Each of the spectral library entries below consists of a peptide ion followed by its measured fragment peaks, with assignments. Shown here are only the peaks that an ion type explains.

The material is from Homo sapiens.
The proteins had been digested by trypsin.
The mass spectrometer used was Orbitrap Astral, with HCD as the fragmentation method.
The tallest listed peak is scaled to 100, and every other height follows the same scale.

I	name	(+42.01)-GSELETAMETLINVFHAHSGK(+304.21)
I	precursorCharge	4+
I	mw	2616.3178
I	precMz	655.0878
#1 110.072 = 21 <immonium H>
#2 120.081 = 25 <immonium F>
#3 215.138 = 33 <internal-TL>
#4 298.102 = 46 <b3-H2O+>
#5 316.115 = 32 <b3+>
#6 451.318 = 67 <y1+>
#7 470.775 = 41 <y6++>
#8 544.304 = 35 <y7++>
#9 595.370 = 20 <y3+>
#10 650.857 = 74 <y9++>
#11 707.396 = 60 <y10++>
#12 712.314 = 19 <b7-H2O+>
#13 803.473 = 19 <y5+>
#14 814.460 = 34 <y12++>
#15 878.980 = 27 <y13++>
#16 935.495 = 100 <y14-H2O++>
END
Match confidence: very high

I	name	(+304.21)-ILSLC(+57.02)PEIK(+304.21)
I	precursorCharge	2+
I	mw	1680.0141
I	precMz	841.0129
#1 305.214 = 69 <whole tag>
#2 390.304 = 100 <a1+>
#3 418.299 = 91 <b1+>
#4 451.320 = 63 <y1+>
#5 531.390 = 68 <b2+>
#6 564.409 = 31 <y2+>
#7 618.412 = 57 <b3+>
#8 703.500 = 25 <a4+>
#9 731.502 = 26 <b4+>
#10 790.498 = 75 <y4+>
#11 891.535 = 65 <b5+>
#12 950.530 = 21 <y5+>
#13 1117.617 = 40 <b7+>
#14 1150.646 = 40 <y7+>
END
Match confidence: very high

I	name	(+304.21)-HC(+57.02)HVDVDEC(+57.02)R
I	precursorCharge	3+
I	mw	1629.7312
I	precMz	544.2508
#1 110.071 = 58 <immonium H>
#2 112.087 = 15 <immonium R-NH3>
#3 175.118 = 100 <y1+>
#4 335.148 = 23 <y2+>
#5 442.273 = 12 <b1+>
#6 464.191 = 10 <y3+>
#7 477.234 = 19 <b5++>
#8 579.219 = 9 <y4+>
#9 584.277 = 9 <b7++>
#10 595.243 = 10 <y9++>
#11 602.302 = 23 <b2+>
#12 793.309 = 11 <y6+>
#13 892.392 = 22 <y7+>
END
Match confidence: very high

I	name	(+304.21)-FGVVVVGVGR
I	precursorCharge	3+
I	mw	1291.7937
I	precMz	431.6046
#1 175.118 = 20 <y1+>
#2 388.231 = 50 <y4+>
#3 452.280 = 16 <b1+>
#4 487.297 = 54 <y5+>
#5 509.306 = 42 <b2+>
#6 580.378 = 11 <a3+>
#7 608.370 = 78 <b3+>
#8 707.442 = 100 <b4+>
END
Match confidence: very high